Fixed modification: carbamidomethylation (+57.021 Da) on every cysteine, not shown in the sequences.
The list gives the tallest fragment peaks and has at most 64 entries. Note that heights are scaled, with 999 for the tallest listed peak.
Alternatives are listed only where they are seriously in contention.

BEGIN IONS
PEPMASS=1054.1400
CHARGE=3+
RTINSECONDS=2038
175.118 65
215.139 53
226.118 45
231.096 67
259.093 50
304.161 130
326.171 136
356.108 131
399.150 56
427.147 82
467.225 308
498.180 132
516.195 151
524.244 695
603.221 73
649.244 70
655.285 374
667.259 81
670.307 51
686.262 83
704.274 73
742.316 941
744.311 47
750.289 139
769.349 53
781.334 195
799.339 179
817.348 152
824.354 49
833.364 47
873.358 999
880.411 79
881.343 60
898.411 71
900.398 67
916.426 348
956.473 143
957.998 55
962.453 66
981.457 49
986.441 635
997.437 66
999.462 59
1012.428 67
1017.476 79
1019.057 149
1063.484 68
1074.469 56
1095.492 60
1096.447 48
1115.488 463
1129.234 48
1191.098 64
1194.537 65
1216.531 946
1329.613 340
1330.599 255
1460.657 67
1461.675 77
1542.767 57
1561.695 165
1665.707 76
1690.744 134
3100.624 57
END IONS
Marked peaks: 175.118 (y1) | 304.161 (y2) | 467.225 (y3) | 524.244 (y4) | 655.285 (y5) | 742.316 (y6) | 873.358 (y7) | 986.441 (y8) | 1115.488 (y9) | 1216.531 (y10) | 1017.476 (b10-H2O) | 231.096 (internal TE)
Leading candidate: FEDATSALVTGQSYENMVTEIMSMGYER picked at isotope +1 (very likely, 85%)
Mods: none
Theoretical neutral mass: 3158.3883 Da
Protein match: UV excision repair protein RAD23 homolog B (RAD23B, P54727)
Organism: Homo sapiens
Precursor neutral mass: 3159.398 Da (M+1 peak)
Order not fixed by the main ion series: F1-V18

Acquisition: Sampled organism(s): Homo sapiens. Conditions of this sample: strain: HEK293T; material: virus-like particles. Ion dissociation was performed by HCD.